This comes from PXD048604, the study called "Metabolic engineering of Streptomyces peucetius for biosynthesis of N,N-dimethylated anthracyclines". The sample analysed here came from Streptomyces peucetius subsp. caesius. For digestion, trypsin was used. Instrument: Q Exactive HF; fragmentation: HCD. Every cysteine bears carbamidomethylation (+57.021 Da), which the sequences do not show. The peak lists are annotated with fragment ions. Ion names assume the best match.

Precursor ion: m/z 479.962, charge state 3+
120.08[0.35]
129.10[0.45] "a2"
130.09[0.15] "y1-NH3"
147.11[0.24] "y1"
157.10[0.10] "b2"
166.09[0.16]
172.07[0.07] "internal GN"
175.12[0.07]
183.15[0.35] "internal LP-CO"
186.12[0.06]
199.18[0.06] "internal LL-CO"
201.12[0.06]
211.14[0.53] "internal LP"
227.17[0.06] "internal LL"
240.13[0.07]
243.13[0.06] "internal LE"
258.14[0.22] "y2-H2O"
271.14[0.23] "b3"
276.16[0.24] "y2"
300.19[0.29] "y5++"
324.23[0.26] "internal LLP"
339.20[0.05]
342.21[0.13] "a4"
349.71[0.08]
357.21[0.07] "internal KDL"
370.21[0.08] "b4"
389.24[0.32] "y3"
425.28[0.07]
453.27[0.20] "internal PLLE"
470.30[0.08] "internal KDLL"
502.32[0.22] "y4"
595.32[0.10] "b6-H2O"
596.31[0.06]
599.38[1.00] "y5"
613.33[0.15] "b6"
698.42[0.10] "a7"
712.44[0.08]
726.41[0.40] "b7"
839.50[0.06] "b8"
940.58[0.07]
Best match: VGNVKDLLPLLEK (0.99)
PTMs: none; Calculated mass: 1436.8603 Da; Source protein: Chaperonin GroEL (groL, A0ABY6I7C9); Position in protein: 225-237; Taxon: Streptomyces peucetius; Order not fixed by the main ion series: V1-G2, K5-D6